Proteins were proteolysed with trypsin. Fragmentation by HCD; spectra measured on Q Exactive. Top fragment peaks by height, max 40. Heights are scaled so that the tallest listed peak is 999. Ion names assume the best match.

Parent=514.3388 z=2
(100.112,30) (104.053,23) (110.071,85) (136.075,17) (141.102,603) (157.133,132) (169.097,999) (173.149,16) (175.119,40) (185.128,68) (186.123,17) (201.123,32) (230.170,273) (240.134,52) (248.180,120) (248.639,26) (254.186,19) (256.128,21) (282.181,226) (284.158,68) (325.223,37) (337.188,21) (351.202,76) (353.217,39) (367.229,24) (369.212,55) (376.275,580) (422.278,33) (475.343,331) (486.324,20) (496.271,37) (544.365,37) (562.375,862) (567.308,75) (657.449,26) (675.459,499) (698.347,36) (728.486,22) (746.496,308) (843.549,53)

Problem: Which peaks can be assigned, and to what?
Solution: 141.102: int. AP-CO, 157.133: a2+, 169.097: int. AP, 185.128: b2+, 201.123: int. LS, 230.170: whole tag, 240.134: int. APA, 254.186: a3+, 282.181: b3+, 325.223: a4+, 353.217: b4+, 369.212: int. PALS, 376.275: y1+, 422.278: y6++, 475.343: y2+, 544.365: y3-H2O+, 562.375: y3+, 657.449: y4-H2O+, 675.459: y4+, 728.486: y5-H2O+, 746.496: y5+, 843.549: y6+

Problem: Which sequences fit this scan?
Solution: LAPALSVK[TMT6plex]
Posterior probability: 0.99